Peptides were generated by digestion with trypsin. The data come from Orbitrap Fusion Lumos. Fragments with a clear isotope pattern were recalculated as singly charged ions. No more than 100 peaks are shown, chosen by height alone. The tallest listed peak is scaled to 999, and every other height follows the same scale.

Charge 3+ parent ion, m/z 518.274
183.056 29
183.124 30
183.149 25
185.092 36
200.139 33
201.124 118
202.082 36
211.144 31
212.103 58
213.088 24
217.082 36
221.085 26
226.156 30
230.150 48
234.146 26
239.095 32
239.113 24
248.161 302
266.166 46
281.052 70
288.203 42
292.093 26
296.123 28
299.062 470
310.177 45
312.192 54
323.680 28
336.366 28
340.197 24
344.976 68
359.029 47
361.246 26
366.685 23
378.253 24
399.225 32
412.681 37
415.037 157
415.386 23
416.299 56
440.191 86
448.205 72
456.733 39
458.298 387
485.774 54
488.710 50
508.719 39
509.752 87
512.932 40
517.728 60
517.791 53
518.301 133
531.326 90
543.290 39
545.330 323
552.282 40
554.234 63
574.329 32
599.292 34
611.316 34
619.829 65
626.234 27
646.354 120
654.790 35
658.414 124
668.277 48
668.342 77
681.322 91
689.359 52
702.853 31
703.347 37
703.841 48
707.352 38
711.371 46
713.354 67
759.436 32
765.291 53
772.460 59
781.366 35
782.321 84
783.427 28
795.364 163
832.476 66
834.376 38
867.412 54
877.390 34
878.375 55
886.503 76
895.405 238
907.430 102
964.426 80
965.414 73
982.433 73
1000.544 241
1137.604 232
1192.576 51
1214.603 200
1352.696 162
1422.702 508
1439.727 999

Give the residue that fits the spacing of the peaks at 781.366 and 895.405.
The gap amounts to 114.039; the matching residue is asparagine (N) at residue mass 114.043.

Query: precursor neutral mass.
1551.800 Da, the result of (m/z minus 1.00728) times 3.

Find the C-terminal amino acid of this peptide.
That is lysine (K).

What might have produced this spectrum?
1) ISNTHNNNISPITK, almost certain, 99%

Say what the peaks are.
y2 (248.161); y3 (361.246); y4 (458.298); y5 (545.330); y6 (658.414); y7 (772.460); y8 (886.503); y9 (1000.544); y10 (1137.604); y11++ (619.829); y12 (1352.696); y13 (1439.727); b2 (201.124); b7 (781.366); b8 (895.405); b8++ (448.205); b11 (1192.576); y2-H2O (230.150); y11-NH3++ (611.316); y12-NH3++ (668.342); y13-NH3 (1422.702); b8-H2O (877.390); b8-NH3 (878.375); a8 (867.412); int. PI-CO (183.149); int. SP (185.092); int. SN (202.082); int. PI (211.144); int. TH (239.113); int. PIT (312.192); int. SPIT (399.225); int. SNTH (440.191)